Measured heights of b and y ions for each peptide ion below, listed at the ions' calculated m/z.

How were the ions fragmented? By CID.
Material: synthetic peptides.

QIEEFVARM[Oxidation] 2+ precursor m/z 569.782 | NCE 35
166.053 : 40 (y1)
242.150 : 90 (b2)
322.154 : 270 (y2)
371.193 : 50 (b3)
384.689 : 20 (y6(2+))
393.191 : 999 (y3)
449.210 : 60 (y7(2+))
487.259 : 140 (b8(2+))
492.260 : 669 (y4)
500.235 : 100 (b4)
505.752 : 50 (y8(2+))
639.328 : 519 (y5)
647.304 : 60 (b5)
746.372 : 130 (b6)
768.371 : 290 (y6)
817.409 : 60 (b7)
897.413 : 420 (y7)
973.510 : 220 (b8)

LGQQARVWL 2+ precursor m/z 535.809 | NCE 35
171.113 : 10 (b2)
299.171 : 50 (b3)
318.181 : 170 (y2)
377.222 : 30 (b7(2+))
417.250 : 40 (y3)
427.230 : 50 (b4)
450.756 : 110 (y7(2+))
470.262 : 999 (b8(2+))
479.267 : 70 (y8(2+))
498.267 : 50 (b5)
573.351 : 110 (y4)
644.388 : 120 (y5)
654.368 : 140 (b6)
753.437 : 400 (b7)
772.446 : 120 (y6)
939.516 : 60 (b8)
957.526 : 30 (y8)

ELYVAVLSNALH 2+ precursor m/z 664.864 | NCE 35
243.134 : 50 (b2)
269.161 : 40 (y2)
340.198 : 70 (y3)
406.197 : 130 (b3)
454.241 : 500 (y4)
505.266 : 150 (b4)
541.273 : 999 (y5)
543.801 : 130 (y10(2+))
576.303 : 270 (b5)
600.343 : 10 (y11(2+))
654.357 : 529 (y6)
675.371 : 260 (b6)
753.425 : 599 (y7)
788.455 : 549 (b7)
824.462 : 749 (y8)
875.487 : 320 (b8)
923.531 : 250 (y9)
989.530 : 30 (b9)
1060.567 : 50 (b10)
1086.594 : 140 (y10)
1173.651 : 50 (b11)

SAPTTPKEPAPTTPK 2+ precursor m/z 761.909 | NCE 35
244.166 : 50 (y2)
345.213 : 10 (y3)
458.225 : 10 (b5)
533.301 : 30 (y10(2+))
543.314 : 70 (y5)
583.824 : 60 (y11(2+))
634.348 : 10 (y12(2+))
683.372 : 999 (b7)
711.404 : 170 (y7)
718.393 : 30 (y14(2+))
812.415 : 70 (b8)
840.446 : 40 (y8)
968.541 : 20 (y9)
980.505 : 60 (b10)
1065.594 : 509 (y10)
1166.642 : 40 (y11)
1178.605 : 20 (b12)
1267.689 : 20 (y12)
1279.653 : 110 (b13)
1364.742 : 10 (y13)